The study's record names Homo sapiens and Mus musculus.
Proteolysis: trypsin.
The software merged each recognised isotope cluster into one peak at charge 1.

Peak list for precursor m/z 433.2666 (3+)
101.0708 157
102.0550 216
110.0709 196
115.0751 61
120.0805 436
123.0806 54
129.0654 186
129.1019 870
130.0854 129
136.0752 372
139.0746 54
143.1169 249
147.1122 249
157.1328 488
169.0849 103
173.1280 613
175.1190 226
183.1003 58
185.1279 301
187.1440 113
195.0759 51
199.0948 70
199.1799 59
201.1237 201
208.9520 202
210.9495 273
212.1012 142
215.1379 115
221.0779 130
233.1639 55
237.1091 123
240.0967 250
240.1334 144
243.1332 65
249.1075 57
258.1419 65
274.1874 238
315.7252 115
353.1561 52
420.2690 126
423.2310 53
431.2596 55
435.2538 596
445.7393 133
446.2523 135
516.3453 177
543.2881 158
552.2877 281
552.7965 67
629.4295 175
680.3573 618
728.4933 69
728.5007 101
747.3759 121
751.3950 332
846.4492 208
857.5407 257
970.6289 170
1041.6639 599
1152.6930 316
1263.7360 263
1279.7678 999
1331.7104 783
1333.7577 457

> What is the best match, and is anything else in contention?
#1 QQALEVIKQLK (99%)

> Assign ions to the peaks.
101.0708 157 a1
102.0550 216 imm(E)
110.0709 196 unknown
115.0751 61 unknown
120.0805 436 unknown
123.0806 54 unknown
129.0654 186 unknown
129.1019 870 y1-H2O
130.0854 129 y1-NH3
136.0752 372 unknown
139.0746 54 unknown
143.1169 249 unknown
147.1122 249 y1
157.1328 488 unknown
169.0849 103 unknown
173.1280 613 unknown
175.1190 226 unknown
183.1003 58 unknown
185.1279 301 unknown
187.1440 113 unknown
195.0759 51 unknown
199.0948 70 unknown
199.1799 59 unknown
201.1237 201 unknown
208.9520 202 unknown
210.9495 273 unknown
212.1012 142 unknown
215.1379 115 unknown
221.0779 130 unknown
233.1639 55 unknown
237.1091 123 unknown
240.0967 250 b2-NH3
240.1334 144 unknown
243.1332 65 unknown
249.1075 57 unknown
258.1419 65 unknown
274.1874 238 unknown
315.7252 115 unknown
353.1561 52 unknown
420.2690 126 y7-H2O++
423.2310 53 b4-H2O
431.2596 55 unknown
435.2538 596 unknown
445.7393 133 unknown
446.2523 135 unknown
516.3453 177 y4
543.2881 158 unknown
552.2877 281 unknown
552.7965 67 unknown
629.4295 175 y5
680.3573 618 unknown
728.4933 69 unknown
728.5007 101 y6
747.3759 121 unknown
751.3950 332 unknown
846.4492 208 unknown
857.5407 257 y7
970.6289 170 y8
1041.6639 599 y9
1152.6930 316 y10-NH3
1263.7360 263 unknown
1279.7678 999 unknown
1331.7104 783 unknown
1333.7577 457 unknown

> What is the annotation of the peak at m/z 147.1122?
The peak at m/z 147.1122 is the ion y1, which here means the last residue (K), charge 1+.

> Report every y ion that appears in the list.
y1, y4, y5, y6, y7, y8 and y9.